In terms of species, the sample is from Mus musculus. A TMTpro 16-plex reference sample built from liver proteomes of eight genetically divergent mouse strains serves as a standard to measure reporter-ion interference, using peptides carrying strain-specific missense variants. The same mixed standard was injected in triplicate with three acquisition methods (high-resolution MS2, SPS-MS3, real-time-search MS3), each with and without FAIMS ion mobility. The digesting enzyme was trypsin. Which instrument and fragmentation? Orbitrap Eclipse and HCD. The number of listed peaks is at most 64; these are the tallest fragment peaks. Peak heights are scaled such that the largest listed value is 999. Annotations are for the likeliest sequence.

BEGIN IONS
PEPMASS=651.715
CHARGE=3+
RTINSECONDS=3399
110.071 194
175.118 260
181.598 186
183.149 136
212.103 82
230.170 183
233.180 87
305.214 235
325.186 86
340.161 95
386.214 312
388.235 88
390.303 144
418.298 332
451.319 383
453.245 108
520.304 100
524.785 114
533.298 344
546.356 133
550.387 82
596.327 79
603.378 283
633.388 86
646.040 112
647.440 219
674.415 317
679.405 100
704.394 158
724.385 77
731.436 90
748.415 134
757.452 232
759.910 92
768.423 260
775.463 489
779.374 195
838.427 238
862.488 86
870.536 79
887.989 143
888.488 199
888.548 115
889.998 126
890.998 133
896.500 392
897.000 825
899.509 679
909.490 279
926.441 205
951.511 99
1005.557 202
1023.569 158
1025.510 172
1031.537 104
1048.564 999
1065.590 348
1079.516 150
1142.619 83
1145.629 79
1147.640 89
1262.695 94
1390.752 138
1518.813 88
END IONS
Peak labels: y1+ at 175.118 | y3+ at 386.214 | y9+ at 1065.590 | y9++ at 533.298 | y13++ at 704.394 | y14++ at 768.423 | b1+ at 418.298 | b2+ at 546.356 | b3+ at 603.378 | b4+ at 674.415 | b5+ at 775.463 | b6+ at 888.548 | y5-NH3+ at 596.327 | y6-NH3+ at 724.385 | y7-NH3+ at 838.427 | y8-NH3+ at 951.511 | y9-NH3+ at 1048.564 | y9-NH3++ at 524.785 | y11-NH3+ at 1262.695 | y13-NH3+ at 1390.752 | y14-NH3+ at 1518.813 | y14-NH3++ at 759.910 | b5-H2O+ at 757.452 | b6-H2O+ at 870.536 | a1+ at 390.303 | p-NH3+++ at 646.040 | int PN at 212.103 | int PIN at 325.186 | int PINQ at 453.245 | whole tag at 305.214
Top hit: (tmtpro)-IQGATIPINQARPNR
Confidence in the match: 0.99
Mods: a TMTpro tag on the N-terminus
Monoisotopic mass: 1952.1240 Da
Intensity explained: 50%
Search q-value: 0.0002
Organism: Mus musculus
Neutral mass: 1952.123 Da
Stretches of unproven order: P7-R12, P13-N14